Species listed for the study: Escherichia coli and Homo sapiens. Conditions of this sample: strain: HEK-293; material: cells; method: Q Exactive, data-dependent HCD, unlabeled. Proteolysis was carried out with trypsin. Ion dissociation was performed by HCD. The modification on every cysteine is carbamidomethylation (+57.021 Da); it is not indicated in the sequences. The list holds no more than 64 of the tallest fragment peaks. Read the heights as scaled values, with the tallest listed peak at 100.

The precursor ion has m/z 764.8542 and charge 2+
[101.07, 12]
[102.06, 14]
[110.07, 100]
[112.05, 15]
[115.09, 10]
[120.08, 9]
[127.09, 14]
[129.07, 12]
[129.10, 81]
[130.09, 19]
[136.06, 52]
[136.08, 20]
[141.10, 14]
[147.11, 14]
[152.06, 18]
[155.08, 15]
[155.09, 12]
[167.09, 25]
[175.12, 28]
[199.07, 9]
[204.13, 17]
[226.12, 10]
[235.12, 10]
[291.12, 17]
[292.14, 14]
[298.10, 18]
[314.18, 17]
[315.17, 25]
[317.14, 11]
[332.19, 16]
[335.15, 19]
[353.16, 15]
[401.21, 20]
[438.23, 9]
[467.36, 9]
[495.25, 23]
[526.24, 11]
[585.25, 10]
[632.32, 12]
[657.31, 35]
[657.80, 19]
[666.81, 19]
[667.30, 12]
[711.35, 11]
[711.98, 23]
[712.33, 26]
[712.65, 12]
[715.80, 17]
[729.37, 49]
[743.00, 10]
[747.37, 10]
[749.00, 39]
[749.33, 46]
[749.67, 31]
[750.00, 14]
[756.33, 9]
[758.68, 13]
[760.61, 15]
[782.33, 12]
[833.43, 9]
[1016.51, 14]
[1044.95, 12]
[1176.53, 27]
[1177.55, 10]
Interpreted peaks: nothing assigned
Peptide matches: no peptide assigned